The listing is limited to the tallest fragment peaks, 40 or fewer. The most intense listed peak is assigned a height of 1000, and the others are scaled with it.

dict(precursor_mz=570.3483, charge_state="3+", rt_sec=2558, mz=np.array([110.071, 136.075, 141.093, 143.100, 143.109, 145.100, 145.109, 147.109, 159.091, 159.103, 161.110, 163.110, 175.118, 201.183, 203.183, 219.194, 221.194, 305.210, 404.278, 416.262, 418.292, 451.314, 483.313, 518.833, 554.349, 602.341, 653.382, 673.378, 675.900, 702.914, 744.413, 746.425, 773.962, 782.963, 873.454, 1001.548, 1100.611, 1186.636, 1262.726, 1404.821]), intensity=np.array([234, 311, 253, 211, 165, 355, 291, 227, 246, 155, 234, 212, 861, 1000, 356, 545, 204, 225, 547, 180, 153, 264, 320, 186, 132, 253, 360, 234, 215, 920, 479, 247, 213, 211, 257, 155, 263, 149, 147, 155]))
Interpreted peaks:
| m/z | ion |
|---|---|
| 175.118 | y1 |
| 416.262 | y4 |
| 602.341 | y5 |
| 673.378 | y6 |
| 744.413 | y7 |
| 873.454 | y8 |
| 653.382 | y9++ |
| 404.278 | b1 |
| 483.313 | b3++ |
| 518.833 | b4++ |
| 554.349 | b5++ |
| 675.900 | b7++ |
| 159.091 | W immonium |
| 305.210 | intact tag |
Top hit: (itraq8)-VK(itraq8)EAAWGLAR (prob. 99%)
Mods: an iTRAQ 8-plex tag on the N-terminus and an iTRAQ 8-plex tag on K2; Formula: C64[13C]14H129N21[15N]2O19; Share of listed intensity explained: 37%; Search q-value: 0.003; Observed mass: 1708.023 Da; Cleavage: one end was not made by the enzyme

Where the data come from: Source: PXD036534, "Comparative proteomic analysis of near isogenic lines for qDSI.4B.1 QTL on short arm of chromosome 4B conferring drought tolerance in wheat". The sample material stems from Triticum aestivum. Recorded for this sample: strain: near-isogenic line pair qDSI.4B.1-8; material: flag leaf; time: 7 days after anthesis; fraction: 8. The peptides result from digestion with trypsin. Instrument: Q Exactive HF.